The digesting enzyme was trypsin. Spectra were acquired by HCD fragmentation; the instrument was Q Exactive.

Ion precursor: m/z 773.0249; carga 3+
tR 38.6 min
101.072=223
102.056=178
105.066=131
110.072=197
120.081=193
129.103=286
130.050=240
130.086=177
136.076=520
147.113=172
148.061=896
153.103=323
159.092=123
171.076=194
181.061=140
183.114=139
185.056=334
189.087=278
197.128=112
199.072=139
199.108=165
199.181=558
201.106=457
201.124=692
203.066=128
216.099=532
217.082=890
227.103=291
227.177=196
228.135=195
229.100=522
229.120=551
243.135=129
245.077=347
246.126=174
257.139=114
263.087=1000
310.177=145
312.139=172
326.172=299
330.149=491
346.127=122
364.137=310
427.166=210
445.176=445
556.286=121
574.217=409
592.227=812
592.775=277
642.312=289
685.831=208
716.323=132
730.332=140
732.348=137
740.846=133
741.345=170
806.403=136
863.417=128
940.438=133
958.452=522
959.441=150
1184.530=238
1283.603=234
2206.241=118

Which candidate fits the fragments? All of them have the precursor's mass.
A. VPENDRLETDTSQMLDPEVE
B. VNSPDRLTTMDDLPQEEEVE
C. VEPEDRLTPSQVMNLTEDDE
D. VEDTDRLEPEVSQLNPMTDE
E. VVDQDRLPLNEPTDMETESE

The answer is D. Matched b and y ions stand at 3 for A, 1 for B, 4 for C, 14 for D and 2 for E.

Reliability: 99%
Ion assignments: 148.061 [y1]; 263.087 [y2]; 364.137 [y3]; 592.227 [y5]; 229.120 [b2]; 716.323 [b6]; 958.452 [b8]; 1184.530 [b10]; 592.775 [b10^2]; 1283.603 [b11]; 642.312 [b11^2]; 685.831 [b12^2]; 806.403 [b14^2]; 863.417 [b15^2]; 130.050 [y1-H2O]; 245.077 [y2-H2O]; 346.127 [y3-H2O]; 574.217 [y5-H2O]; 940.438 [b8-H2O]; 740.846 [b13-H2O^2]; 741.345 [b13-NH3^2]; 201.124 [a2]; 189.087 [int(DT-CO)]; 199.072 [int(DT-H2O)]; 199.108 [int(EP-CO)]; 201.106 [int(PM-CO)]; 216.099 [int(SQ)]; 217.082 [int(DT)]; 227.103 [int(EP)]; 228.135 [int(LN)]; 229.100 [int(PM)]; 243.135 [int(LE)]; 312.139 [int(PMT-H2O)]; 326.172 [int(PEV)]; 330.149 [int(PMT)]; 445.176 [int(PMTD)]; 101.072 [Q immonium]; 102.056 [E immonium]